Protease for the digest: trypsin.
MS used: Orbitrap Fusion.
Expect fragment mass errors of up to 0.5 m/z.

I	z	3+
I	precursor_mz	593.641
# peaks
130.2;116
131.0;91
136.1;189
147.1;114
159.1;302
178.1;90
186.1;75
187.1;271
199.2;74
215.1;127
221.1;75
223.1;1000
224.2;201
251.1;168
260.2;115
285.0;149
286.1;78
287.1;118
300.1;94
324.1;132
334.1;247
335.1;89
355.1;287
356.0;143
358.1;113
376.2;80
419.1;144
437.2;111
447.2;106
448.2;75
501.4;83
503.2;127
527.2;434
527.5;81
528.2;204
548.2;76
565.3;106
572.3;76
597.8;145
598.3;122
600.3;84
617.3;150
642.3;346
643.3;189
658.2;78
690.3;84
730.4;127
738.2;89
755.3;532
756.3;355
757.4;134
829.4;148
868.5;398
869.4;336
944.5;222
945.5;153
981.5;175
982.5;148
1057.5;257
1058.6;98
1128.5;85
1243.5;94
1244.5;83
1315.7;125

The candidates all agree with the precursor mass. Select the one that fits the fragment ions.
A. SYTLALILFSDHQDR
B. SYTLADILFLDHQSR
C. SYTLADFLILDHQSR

Choice C (SYTLADFLILDHQSR). Per candidate, the matched b and y ions number 4 for A, 8 for B and 10 for C.

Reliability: 99%
Identified fragments:
136.1: Y immonium
223.1: a2+
251.1: b2+
324.1: a3+
334.1: b3-H2O+
437.2: a4+
447.2: b4-H2O+ or b8-H2O++
527.2: y4+
642.3: y5+
643.3: y5+ 13C
658.2: y11++
755.3: y6+
868.5: y7+
981.5: y8+
1128.5: y9+
1243.5: y10+
1244.5: y10+ 13C